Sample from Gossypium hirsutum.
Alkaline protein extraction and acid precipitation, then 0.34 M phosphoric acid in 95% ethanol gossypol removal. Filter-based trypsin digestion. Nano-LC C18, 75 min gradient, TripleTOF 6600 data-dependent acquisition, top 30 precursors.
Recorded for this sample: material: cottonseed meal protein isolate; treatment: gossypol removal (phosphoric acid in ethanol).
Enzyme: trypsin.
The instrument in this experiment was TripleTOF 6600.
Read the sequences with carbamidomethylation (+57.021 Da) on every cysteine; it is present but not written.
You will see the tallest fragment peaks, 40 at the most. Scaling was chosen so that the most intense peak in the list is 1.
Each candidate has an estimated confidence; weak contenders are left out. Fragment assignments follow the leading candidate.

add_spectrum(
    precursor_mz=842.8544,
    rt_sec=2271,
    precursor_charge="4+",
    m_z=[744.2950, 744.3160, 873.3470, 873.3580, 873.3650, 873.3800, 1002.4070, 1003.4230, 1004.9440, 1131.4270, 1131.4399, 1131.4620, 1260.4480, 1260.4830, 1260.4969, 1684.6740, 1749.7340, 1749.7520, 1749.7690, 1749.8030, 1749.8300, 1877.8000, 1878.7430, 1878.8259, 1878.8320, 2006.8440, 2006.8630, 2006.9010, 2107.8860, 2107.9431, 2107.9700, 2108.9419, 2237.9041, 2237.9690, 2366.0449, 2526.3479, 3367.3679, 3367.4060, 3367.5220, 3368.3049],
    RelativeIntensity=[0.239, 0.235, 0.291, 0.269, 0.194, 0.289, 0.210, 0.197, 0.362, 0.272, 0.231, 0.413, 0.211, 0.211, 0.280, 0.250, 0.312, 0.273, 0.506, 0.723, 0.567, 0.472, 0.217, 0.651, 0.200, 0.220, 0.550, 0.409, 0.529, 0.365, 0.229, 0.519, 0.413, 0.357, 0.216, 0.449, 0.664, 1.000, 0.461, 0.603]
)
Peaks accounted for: y14 at 1749.7690, y15 at 1878.8259, y17 at 2108.9419, y18 at 2237.9690, b6 at 744.3160, b7 at 873.3580, b8 at 1002.4070, b9 at 1131.4399, b10 at 1260.4830
Match: EREEEAEEEETEEGEQEQSHNPFHFHR, strong
PTMs: none | Chemical formula: C139H198N42O57 | Theoretical neutral mass: 3367.3886 Da | Observed mass: 3367.388 Da | Residues the ladder does not order: E1-A6, T11-E12, G14-R27